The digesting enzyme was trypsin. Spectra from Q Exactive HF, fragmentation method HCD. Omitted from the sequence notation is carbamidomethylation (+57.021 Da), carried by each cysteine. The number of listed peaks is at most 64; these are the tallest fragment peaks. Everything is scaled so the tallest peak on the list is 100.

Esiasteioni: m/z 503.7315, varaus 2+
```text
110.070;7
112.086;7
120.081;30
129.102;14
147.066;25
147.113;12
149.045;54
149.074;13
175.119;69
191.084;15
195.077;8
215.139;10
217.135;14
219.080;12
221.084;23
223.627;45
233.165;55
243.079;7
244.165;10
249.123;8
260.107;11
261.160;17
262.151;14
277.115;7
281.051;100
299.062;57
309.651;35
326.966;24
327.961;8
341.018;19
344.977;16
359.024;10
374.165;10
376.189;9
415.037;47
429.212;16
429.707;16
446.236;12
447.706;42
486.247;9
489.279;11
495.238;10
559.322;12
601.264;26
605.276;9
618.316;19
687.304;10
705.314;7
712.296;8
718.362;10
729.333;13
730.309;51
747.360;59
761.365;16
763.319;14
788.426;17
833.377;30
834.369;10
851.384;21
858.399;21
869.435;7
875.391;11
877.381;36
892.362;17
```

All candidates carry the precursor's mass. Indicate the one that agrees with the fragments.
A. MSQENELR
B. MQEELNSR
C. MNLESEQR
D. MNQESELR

Option B.

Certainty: 0.99
Fragment assignments:
y1: 175.119
y6: 747.360
y7-NH3: 858.399
y5: 618.316
y7-NH3^2: 429.707
y7-H2O^2: 429.212
y2: 262.151
b2: 260.107
y4: 489.279
y3: 376.189
imm R-NH3: 112.086
b2-NH3: 243.079